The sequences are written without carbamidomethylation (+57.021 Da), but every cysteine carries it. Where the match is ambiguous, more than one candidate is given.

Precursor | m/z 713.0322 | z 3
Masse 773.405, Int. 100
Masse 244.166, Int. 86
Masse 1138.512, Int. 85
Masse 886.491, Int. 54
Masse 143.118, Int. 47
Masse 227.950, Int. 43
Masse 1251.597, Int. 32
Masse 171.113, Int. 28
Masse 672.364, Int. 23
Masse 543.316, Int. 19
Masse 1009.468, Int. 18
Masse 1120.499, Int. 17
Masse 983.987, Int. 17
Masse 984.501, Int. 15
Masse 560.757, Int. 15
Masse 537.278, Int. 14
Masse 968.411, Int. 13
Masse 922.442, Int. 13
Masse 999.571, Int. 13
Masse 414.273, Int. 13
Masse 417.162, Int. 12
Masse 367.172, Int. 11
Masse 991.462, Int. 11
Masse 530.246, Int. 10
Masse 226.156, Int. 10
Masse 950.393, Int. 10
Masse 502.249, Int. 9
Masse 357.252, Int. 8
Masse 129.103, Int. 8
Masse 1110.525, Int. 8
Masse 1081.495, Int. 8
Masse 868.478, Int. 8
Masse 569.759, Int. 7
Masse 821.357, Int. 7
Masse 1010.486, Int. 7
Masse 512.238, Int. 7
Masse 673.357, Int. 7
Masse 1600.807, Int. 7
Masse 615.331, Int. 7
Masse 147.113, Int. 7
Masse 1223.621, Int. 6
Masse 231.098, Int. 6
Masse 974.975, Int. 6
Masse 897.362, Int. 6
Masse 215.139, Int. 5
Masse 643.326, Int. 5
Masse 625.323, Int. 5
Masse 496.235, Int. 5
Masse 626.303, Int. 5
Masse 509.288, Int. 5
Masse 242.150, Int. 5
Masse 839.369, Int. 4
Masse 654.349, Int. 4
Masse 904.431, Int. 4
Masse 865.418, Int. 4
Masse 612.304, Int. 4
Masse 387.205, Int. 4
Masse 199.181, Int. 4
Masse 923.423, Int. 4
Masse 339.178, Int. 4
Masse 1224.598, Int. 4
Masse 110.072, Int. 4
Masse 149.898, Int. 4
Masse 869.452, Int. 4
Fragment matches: y1+ 147.11 | y2+ 244.17 | y3+ 357.25 | y4+ 414.27 | y5+ 543.32 | y6+ 672.36 | y7+ 773.41 | y7++ 387.21 | y8+ 886.49 | y9+ 999.57 | y16+ 1600.81 | y20++ 983.99 | b2+ 171.11 | b3+ 242.15 | b6+ 537.28 | b10+ 865.42 | b11+ 922.44 | b12+ 1009.47 | b13+ 1138.51 | b13++ 569.76 | b14+ 1251.60 | b14++ 626.30 | y1-H2O+ 129.10 | y2-H2O+ 226.16 | y6-H2O+ 654.35 | y8-H2O+ 868.48 | y20-H2O++ 974.98 | b11-H2O+ 904.43 | b12-H2O+ 991.46 | b12-H2O++ 496.24 | b13-H2O+ 1120.50 | b13-H2O++ 560.76 | a2+ 143.12 | a13+ 1110.53 | LT internal 215.14 | TE internal 231.10 | AGTH internal 367.17 | TEEG internal 417.16 | imm(H) 110.07
ID: AVAGTHPSGSGSELLTEEGLPK
Estimated probability: 99%
Chemical formula: C91H149N25O34 | Monoisotopic mass: 2136.0699 Da | Precursor error: +2.3 ppm | Explained intensity: 79% | Bonds covered: 15 of 21 | Precursor neutral mass: 2136.075 Da

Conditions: Species listed for the study: Mus musculus and Heterocephalus glaber. Tissue homogenized in RIPA, SDS-PAGE, gel bands (22-65 kDa) excised, reduced, alkylated, trypsin digested, StageTip cleanup; nanoLC C18 on Orbitrap Exploris 480 with FAIMS (-40/-60 V), DDA top 12. Conditions of this sample: extract: in-gel tryptic digest. Protease used: trypsin. Setup: Orbitrap Exploris 480, HCD.